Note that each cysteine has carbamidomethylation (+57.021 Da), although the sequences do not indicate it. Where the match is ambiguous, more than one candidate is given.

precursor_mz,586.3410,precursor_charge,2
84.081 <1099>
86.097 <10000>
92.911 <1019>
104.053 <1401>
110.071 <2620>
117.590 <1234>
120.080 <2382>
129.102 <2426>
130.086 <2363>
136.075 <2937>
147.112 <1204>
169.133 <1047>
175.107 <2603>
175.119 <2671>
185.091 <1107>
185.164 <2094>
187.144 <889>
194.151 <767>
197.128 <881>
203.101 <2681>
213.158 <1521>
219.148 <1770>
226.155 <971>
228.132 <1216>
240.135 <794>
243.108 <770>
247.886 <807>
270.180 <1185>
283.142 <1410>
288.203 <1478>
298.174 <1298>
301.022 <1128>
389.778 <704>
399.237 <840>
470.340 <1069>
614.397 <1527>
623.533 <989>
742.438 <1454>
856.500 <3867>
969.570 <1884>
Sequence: TTINQNLVIR, probability 99%
Modifications: none
Theoretical neutral mass: 1170.6721 Da
Mass error: -3.9 ppm
From protein: Putative Sulfite reductase, contains SirA-like domain (NITMOv2_0334, A0A0K2G838)
Protein's organism: Nitrospira moscoviensis
Measured neutral mass: 1170.667 Da
Stretches of unproven order: N4-Q5, N6-V8
Marked peaks:
86.10 → imm(L/I)
175.11 → a2
175.12 → y1
185.09 → b2-H2O
185.16 → int LV-CO
203.10 → b2
213.16 → int LV
228.13 → int IN
243.11 → int NQ
288.20 → y2
298.17 → b3-H2O
614.40 → y5
856.50 → y7
969.57 → y8

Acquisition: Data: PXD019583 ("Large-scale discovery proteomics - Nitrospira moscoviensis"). The sample comes from Nitrospira moscoviensis. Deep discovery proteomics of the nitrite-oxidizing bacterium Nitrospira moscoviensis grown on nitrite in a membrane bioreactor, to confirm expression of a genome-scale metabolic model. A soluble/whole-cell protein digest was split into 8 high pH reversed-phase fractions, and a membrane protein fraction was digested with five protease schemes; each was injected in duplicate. Sample details: run type: fraction series; strain: M-1; genome: NZ_CP011801.1; material: cells; medium: NOB mineral salts medium with nitrite; setting: membrane bioreactor, steady state; extract: soluble protein fraction, high pH reversed-phase fractionated; fraction: high pH fraction 5. Cleaved with trypsin. The instrument was Q Exactive.